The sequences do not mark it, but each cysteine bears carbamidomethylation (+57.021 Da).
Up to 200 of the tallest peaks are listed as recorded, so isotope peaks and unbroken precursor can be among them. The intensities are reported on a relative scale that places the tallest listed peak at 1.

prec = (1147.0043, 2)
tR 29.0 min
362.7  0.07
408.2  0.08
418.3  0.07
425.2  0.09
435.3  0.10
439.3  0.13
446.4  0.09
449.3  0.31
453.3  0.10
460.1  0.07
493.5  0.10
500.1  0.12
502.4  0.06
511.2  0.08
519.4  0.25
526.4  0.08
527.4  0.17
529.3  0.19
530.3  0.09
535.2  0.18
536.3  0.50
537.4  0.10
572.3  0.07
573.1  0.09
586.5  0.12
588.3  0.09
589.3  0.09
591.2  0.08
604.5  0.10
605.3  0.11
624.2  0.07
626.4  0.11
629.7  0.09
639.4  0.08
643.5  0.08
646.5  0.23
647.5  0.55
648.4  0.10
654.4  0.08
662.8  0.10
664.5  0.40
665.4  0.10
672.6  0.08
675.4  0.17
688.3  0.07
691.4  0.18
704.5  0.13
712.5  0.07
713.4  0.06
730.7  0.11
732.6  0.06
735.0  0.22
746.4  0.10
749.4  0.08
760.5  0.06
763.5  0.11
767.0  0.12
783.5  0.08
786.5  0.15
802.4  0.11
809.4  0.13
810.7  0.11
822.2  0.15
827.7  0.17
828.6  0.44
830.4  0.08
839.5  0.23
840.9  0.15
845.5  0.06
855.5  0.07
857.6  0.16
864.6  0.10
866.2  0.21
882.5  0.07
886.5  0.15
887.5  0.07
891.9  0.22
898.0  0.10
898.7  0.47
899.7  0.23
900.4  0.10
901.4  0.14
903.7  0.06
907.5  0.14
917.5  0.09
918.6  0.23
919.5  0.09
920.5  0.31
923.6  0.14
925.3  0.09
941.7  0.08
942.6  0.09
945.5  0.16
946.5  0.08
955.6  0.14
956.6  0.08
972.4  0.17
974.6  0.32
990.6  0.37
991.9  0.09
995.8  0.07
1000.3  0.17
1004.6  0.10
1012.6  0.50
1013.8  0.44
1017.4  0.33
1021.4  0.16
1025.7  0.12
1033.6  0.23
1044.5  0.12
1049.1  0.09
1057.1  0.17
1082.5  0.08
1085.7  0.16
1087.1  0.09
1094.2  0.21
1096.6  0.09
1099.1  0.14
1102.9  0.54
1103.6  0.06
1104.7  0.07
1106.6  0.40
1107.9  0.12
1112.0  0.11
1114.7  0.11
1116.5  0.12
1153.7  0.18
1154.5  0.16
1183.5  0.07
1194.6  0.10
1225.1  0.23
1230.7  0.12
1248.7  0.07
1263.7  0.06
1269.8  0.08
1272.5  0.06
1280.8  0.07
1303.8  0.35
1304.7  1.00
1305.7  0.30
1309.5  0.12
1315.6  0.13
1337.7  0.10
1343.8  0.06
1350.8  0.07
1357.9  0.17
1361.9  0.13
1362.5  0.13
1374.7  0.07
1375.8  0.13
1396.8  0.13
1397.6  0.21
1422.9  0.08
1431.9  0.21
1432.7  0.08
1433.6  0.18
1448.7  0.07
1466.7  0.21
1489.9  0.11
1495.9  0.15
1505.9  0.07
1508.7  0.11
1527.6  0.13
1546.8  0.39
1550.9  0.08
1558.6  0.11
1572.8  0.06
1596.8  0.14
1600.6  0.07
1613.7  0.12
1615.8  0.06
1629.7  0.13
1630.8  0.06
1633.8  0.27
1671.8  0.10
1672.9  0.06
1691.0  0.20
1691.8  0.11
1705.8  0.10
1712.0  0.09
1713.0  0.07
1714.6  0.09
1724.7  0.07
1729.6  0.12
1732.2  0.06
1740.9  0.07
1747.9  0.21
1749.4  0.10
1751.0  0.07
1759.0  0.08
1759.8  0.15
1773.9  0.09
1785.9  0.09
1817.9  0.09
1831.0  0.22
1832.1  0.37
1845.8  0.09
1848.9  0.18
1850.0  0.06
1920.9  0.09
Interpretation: PYGQTGGSGNAYQNAYQSSGASK
Certainty: 0.90
Theoretical neutral mass: 2292.0043 Da
Precursor error: -4.5 ppm
Intensity explained: 21%
Bond coverage: 12 of 22
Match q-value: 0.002
Residues the ladder does not order: P1-Y2, G3-Q4, T5-G6, G7-N10, S19-K23
Ions assigned: 418.3: a4 | 446.4: b4 | 449.3: y5 | 519.4: a5 or y6-NH3 | 529.3: b5-H2O | 536.3: y6 | 537.4: y6 iso1 | 586.5: b6-H2O | 604.5: b6 | 643.5: b7-H2O or y12-H2O²⁺ | 646.5: y7-H2O | 664.5: y7 | 665.4: y7 iso1 | 845.5: y17²⁺ | 898.7: y9 | 899.7: y9 iso1 | 901.4: b10-H2O | 919.5: b10 | 990.6: b11 | 1012.6: y10 | 1017.4: y21²⁺ | 1153.7: b12 | 1154.5: b12 iso1 | 1263.7: b13-H2O | 1303.8: y12 | 1374.7: y13 | 1448.7: b15-H2O | 1466.7: b15 | 1615.8: y16-NH3 | 1629.7: b16 | 1630.8: b16 iso1 | 1671.8: y17-H2O | 1740.9: b17-NH3

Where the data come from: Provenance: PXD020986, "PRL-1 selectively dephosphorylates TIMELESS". Origin (species): Drosophila melanogaster. Sample details: strain: S2; material: cells, immunoprecipitated gel band. Proteins were subjected to digestion with trypsin. The instrument was LTQ Orbitrap Elite, and the fragmentation method was CID. Fragments were measured at unit resolution, so match them within 0.5 m/z.